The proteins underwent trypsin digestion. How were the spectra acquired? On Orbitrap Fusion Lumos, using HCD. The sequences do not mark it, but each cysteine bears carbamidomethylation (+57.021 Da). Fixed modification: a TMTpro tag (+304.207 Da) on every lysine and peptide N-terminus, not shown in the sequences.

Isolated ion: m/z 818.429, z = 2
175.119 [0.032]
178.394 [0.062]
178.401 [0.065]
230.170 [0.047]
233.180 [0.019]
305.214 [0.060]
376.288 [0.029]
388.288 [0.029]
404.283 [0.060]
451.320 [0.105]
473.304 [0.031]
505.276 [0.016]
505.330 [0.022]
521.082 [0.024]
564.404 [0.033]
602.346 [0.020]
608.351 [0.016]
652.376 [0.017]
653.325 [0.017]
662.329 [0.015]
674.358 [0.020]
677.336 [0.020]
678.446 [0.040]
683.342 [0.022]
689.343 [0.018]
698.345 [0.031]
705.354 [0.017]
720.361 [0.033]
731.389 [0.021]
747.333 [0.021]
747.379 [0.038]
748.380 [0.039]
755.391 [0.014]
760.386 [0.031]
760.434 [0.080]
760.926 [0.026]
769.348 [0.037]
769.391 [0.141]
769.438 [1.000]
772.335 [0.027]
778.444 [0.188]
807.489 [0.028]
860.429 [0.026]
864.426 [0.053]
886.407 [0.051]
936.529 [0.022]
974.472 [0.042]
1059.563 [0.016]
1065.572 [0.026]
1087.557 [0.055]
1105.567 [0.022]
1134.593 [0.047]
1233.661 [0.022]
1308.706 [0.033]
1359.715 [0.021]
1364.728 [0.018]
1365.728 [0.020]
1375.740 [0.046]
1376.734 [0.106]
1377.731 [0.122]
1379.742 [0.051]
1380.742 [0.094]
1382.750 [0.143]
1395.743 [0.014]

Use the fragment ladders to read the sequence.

For the precursor at m/z 818.429 in charge state 2+, the neutral mass is 1634.843 Da.

y ladder (C-terminus first), start = water + proton (19.018):
y1 451.320: +432.302 = K(+304.21)
y2 564.404: +113.084 = L/I
y3 678.446: +114.042 = N
y4 807.489: +129.043 = E
y5 936.529: +129.040 = E
y6 1065.572: +129.043 = E
How far from the last y ion to MH+? 570.28 = residues left unassigned

From these steps alone: [gap 570.28]EEENLK. L stands for leucine or isoleucine, which have the same mass.

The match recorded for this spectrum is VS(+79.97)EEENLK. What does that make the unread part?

570.28 Da is (+304.21)-VS(+79.97), whose residues add up to 570.274.
Total: 1634.841 Da calculated, 1634.843 Da from the precursor.

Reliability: firm, 99%
Labelled peaks: 305.214 -> whole tag; 376.288 -> a_1; 404.283 -> b_1; 451.320 -> y_1; 473.304 -> b_2-H3PO4; 564.404 -> y_2; 602.346 -> b_3-H3PO4; 678.446 -> y_3; 731.389 -> b_4-H3PO4; 769.438 -> prec-H3PO4^2; 807.489 -> y_4; 860.429 -> b_5-H3PO4; 936.529 -> y_5; 974.472 -> b_6-H3PO4; 1065.572 -> y_6; 1087.557 -> b_7-H3PO4; 1134.593 -> y_7-H3PO4